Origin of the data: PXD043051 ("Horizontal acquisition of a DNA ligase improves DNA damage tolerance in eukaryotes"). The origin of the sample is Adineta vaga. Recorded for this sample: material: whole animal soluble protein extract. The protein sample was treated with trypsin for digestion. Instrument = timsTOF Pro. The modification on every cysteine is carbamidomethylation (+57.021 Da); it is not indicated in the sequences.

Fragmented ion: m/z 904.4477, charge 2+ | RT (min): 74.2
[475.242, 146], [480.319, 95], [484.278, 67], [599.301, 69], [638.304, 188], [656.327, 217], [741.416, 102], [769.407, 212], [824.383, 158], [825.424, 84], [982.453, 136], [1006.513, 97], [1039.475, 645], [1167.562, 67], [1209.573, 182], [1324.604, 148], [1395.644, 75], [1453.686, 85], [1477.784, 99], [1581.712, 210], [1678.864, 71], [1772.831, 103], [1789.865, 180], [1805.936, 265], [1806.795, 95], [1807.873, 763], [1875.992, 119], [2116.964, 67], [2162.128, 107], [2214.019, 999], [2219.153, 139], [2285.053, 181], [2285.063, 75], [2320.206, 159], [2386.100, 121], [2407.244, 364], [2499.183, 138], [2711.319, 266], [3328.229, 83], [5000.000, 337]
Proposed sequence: IIEAADGVGGTWYWNR
Posterior probability: 90%
Mods: none
Precursor mass error: +6.6 ppm
Backbone bonds with an ion: 6 of 15
Marked peaks: y3+ = 475.24, y4+ = 638.30, a8+ = 741.42, b8+ = 769.41, y5+ = 824.38, y7+ = 982.45, y8+ = 1039.48, y14+ = 1581.71, precursor+ = 1807.87
Probably mixed in: GFVSTGDAVVVVTGWRPGYGTTNTLR (3+, m/z 904.14): y15+ = 1678.86, y20+ = 2162.13, y21+ = 2219.15, y22+ = 2320.21, y23+ = 2407.24